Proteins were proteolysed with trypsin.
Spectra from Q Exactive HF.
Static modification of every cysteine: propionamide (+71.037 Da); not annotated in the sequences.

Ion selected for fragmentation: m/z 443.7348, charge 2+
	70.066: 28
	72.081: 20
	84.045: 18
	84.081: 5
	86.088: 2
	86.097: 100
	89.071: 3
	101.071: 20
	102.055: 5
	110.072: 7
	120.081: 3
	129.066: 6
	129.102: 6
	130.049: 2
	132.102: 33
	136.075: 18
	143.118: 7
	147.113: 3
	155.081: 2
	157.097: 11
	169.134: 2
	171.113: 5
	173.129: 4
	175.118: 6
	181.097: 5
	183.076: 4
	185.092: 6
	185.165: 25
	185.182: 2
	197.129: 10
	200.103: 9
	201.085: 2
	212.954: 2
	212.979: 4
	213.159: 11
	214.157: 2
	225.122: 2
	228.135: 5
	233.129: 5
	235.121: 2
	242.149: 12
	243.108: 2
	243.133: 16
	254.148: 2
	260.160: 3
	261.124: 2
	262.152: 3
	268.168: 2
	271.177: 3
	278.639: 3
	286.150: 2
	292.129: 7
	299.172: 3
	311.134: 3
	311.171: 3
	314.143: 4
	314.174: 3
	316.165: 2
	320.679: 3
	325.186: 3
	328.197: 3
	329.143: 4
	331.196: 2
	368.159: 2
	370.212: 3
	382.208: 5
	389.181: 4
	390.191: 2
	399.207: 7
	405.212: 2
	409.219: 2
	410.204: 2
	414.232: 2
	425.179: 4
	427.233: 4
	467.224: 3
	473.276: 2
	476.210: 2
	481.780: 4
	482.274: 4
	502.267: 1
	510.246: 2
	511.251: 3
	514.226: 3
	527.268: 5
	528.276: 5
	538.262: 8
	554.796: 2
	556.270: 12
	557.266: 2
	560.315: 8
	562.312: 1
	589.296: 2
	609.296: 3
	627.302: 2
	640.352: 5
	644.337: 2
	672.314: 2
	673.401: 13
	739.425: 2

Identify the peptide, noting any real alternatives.
LGGAGAEAQL
Match probability: 99%

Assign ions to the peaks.
132.102 = y1, 260.160 = y2, 331.196 = y3, 171.113 = b2, 228.135 = b3, 299.172 = b4, 427.233 = b6, 556.270 = b7, 627.302 = b8, 242.149 = y2-H2O, 243.133 = y2-NH3, 314.174 = y3-NH3, 409.219 = b6-H2O, 538.262 = b7-H2O, 609.296 = b8-H2O, 143.118 = a2, 271.177 = a4, 528.276 = a7, 200.103 = int. AGA, 243.108 = int. GGAG, 311.134 = int. EAQ-H2O, 329.143 = int. EAQ, 84.045 = imm E-H2O, 86.097 = imm L/I, 101.071 = imm Q, 102.055 = imm E
Likely interfering peptide: SPYQLVLQHSR (3+), giving 175.118 = y1, 185.092 = b2, 262.152 = y2, 399.207 = y3, 527.268 = y4, 589.296 = b5, 640.352 = y5, 739.425 = y6